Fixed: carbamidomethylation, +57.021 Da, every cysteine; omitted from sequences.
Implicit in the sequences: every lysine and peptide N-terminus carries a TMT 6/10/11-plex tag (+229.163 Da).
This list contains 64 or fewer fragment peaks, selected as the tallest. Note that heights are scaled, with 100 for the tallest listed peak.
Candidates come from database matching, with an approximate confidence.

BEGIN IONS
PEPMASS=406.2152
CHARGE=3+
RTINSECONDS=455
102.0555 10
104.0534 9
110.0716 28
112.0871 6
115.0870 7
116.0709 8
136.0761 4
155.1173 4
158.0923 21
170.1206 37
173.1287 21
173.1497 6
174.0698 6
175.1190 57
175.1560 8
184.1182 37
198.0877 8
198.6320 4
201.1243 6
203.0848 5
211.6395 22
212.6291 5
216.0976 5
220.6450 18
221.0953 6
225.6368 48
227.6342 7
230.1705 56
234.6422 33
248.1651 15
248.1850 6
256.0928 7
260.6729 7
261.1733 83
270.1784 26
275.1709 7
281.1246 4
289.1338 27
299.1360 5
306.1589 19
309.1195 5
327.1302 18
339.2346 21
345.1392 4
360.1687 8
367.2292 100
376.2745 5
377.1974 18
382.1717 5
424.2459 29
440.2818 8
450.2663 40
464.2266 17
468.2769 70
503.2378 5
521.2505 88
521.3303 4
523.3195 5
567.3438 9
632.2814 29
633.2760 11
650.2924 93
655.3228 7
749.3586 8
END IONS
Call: HTVEGSAMR
Assignment confidence: 99%
Modified residues: only the fixed ones
Calculated mass: 1215.6233 Da
Backbone bonds with an ion: 8 of 8
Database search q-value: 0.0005
Protein: Family with sequence similarity 83 member H (FAM83H, A0A1D5PUM9)
Protein positions: 350-358
Measured neutral mass: 1215.624 Da
Order not shown by the fragments: none
Peak annotations: b1 at 367.2292, y6 at 650.2924, y5 at 521.2505, b2 at 468.2769, y1 at 175.1190, whole tag at 230.1705, b2-H2O^2+ at 225.6368, b2-H2O at 450.2663, b1^2+ at 184.1182, b2^2+ at 234.6422, y6-H2O at 632.2814, immonium H at 110.0716, y2-NH3 at 289.1338, internal TV-CO at 173.1287, a1 at 339.2346, y1-NH3 at 158.0923, y2 at 306.1589, y3 at 377.1974, y4 at 464.2266, immonium E at 102.0555, b3 at 567.3438, immonium M at 104.0534, internal GSA-H2O at 198.0877, y7 at 749.3586, a2 at 440.2818, y3-NH3 at 360.1687, b3-H2O^2+ at 275.1709, internal TV at 201.1243, immonium R-NH3 at 112.0871, y5-H2O at 503.2378, internal AM at 203.0848, internal GSA at 216.0976, internal EGSA at 345.1392

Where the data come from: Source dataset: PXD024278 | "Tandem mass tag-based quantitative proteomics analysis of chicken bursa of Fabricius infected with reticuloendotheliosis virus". Sampled organism(s): Gallus gallus. Recorded for this sample: strain: specific-pathogen-free chicken; material: bursa of Fabricius; fraction: 8. Proteins were subjected to digestion with trypsin. Setup: Q Exactive Plus, HCD.